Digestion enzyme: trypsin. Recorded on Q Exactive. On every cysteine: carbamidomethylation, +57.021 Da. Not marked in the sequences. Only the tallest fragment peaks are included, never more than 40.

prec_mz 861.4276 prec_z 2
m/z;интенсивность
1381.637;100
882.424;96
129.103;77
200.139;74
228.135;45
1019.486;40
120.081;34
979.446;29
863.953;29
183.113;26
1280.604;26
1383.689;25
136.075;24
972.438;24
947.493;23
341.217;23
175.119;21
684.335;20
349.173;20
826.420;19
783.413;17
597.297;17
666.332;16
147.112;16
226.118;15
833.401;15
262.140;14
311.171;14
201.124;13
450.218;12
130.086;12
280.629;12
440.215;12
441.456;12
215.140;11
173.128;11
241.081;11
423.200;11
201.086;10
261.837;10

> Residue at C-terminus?
Lysine (K).

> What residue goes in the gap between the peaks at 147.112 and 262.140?
The gap amounts to 115.028; the matching residue is aspartate (D) at residue mass 115.027.

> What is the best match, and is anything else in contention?
NLLTNFHGLDFTSDK (almost certain)

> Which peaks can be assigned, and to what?
120.08 imm. F, 129.10 y1-H2O, 130.09 y1-NH3, 147.11 y1, 200.14 a2, 215.14 int LT, 228.14 b2, 262.14 y2, 341.22 b3, 349.17 y3, 423.20 int HGLD, 450.22 y4, 597.30 y5, 882.42 y8, 1019.49 y9, 1280.60 y11, 1381.64 y12

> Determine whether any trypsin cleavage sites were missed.
Count: 0.